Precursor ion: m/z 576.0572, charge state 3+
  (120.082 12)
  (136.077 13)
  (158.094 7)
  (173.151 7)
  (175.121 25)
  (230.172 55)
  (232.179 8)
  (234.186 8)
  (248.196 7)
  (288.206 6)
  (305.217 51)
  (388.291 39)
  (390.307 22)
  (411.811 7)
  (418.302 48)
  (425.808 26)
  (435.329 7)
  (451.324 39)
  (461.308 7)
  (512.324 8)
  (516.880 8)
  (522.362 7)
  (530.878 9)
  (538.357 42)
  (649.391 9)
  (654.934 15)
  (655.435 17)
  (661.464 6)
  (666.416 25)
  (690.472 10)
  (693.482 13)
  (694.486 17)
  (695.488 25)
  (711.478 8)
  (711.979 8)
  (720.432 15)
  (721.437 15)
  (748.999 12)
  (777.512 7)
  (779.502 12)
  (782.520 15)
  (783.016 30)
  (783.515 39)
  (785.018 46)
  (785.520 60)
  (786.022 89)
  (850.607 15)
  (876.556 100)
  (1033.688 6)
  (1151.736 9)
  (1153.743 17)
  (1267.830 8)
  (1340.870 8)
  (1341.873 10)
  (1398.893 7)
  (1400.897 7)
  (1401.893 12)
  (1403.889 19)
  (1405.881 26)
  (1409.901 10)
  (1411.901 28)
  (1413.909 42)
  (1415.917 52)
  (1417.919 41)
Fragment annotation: {"y(5)": 876.556, "whole tag": 305.217, "b(1)": 418.302, "y(2)": 538.357, "y(1)": 451.324, "b(2)++": 425.808, "y(3)": 666.416, "a(1)": 390.307, "y(6)++ isotope": 655.435, "b(2)": 850.607, "y(6)++": 654.934, "y(4)": 779.502, "y(3)-NH3": 649.391, "b(4)++": 530.878, "b(4)-NH3++": 522.362}
Likeliest peptide: [TMTpro]-IK[TMTpro]PLQSK[TMTpro] [uncertain, 50%] / [TMTpro]-LK[TMTpro]PLQSK[TMTpro] [uncertain, 50%]
The I/L forms fit the peaks equally well.
Neutral mass: 1725.150 Da

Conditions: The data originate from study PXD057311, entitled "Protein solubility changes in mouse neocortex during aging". Organism: Mus musculus. Sample details: run type: fraction series; material: neocortex; fraction: basic pH fraction 42. The protease used was trypsin. Acquisition details: instrument Orbitrap Exploris 480, fragmentation HCD.